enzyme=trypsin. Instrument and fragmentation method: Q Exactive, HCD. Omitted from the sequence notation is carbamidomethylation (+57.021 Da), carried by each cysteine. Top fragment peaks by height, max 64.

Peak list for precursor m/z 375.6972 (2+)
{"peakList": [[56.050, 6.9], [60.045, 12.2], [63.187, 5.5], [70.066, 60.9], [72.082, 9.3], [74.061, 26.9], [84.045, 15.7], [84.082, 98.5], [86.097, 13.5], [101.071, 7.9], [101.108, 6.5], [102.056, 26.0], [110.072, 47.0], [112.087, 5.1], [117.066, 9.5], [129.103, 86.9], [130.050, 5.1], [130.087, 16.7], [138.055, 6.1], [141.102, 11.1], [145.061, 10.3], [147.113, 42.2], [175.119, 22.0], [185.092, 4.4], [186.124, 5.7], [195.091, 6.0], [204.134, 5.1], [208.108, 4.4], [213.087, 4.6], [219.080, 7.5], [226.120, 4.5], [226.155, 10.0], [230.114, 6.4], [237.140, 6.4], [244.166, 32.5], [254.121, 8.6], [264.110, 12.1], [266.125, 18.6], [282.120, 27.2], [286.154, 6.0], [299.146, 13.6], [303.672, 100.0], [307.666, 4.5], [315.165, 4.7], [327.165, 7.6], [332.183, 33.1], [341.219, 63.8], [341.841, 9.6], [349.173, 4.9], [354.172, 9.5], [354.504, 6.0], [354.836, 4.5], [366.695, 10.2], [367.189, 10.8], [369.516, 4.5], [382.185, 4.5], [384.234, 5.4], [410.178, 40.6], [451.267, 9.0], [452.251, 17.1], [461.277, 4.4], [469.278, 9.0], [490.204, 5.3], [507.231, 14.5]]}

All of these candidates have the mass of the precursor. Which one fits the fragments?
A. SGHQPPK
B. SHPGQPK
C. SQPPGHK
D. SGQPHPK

A = SGHQPPK.

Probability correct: 99%
Fragment annotation:
60.045 → a1
70.066 → P immonium
84.045 → Q-NH3 immonium
84.082 → K-NH3 immonium
101.071 → Q immonium
101.108 → K immonium
110.072 → H immonium
117.066 → a2
129.103 → y1-H2O
130.087 → y1-NH3
145.061 → b2
147.113 → y1
226.120 → internal QP
226.155 → y2-H2O
244.166 → y2
254.121 → b5^2
264.110 → b3-H2O
266.125 → internal HQ
282.120 → b3
303.672 → y5^2
332.183 → y6^2
341.219 → y3
366.695 → precursor-H2O^2
367.189 → precursor-NH3^2
382.185 → a4
410.178 → b4
451.267 → y4-H2O
452.251 → y4-NH3
469.278 → y4
490.204 → b5-NH3
507.231 → b5